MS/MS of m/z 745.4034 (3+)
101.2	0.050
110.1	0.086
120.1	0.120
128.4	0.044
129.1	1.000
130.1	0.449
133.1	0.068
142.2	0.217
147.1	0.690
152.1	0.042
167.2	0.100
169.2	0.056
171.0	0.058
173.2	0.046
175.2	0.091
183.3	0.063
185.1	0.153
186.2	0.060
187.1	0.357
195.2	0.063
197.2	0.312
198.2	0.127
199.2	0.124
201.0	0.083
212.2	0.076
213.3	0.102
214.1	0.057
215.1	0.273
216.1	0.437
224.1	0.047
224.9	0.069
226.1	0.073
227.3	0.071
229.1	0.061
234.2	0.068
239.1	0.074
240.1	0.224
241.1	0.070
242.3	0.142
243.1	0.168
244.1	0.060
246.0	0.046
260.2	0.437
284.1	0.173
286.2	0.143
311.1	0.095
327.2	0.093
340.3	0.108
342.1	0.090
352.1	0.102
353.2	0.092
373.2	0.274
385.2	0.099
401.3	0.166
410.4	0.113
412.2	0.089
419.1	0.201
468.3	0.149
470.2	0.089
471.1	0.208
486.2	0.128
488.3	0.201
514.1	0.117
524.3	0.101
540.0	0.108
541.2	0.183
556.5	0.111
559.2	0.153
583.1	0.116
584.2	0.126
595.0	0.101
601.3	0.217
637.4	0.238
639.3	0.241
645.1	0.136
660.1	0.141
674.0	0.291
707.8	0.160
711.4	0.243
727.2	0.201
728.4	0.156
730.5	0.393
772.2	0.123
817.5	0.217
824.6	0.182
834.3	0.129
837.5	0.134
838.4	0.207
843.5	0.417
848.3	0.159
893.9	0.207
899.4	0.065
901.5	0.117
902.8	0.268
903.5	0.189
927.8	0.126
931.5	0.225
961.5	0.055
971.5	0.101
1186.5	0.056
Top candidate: LTSKEEC(cam)LSSQKLEIDLLK
Confidence in the match: very high
Modified residues: carbamidomethylation on C7; Calculated mass: 2233.1875 Da; Mass error: +0.4 ppm; Matched intensity: 41%; Backbone bonds with an ion: 13 of 18; Measured neutral mass: 2233.188 Da; Order not shown by the fragments: L1-T2, S3-K4, E6-C7, S9-Q11
Identified fragments:
m/z 129.1: y1-H2O
m/z 147.1: y1
m/z 187.1: a2
m/z 197.2: b2-H2O
m/z 215.1: b2
m/z 216.1: b4 2+
m/z 260.2: y2
m/z 284.1: b3-H2O
m/z 373.2: y3
m/z 488.3: y4
m/z 541.2: b5-H2O
m/z 601.3: y5
m/z 637.4: y11 2+
m/z 730.5: y6
m/z 817.5: b14 2+
m/z 838.4: y14 2+
m/z 843.5: y7
m/z 848.3: b7
m/z 931.5: b16 2+
m/z 961.5: b8
m/z 971.5: y8

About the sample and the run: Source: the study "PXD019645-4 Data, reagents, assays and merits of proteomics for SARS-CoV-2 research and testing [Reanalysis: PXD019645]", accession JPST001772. For digestion, trypsin was used. Recorded on Orbitrap Fusion Lumos. MS2 resolution: low (0.5 m/z tolerance).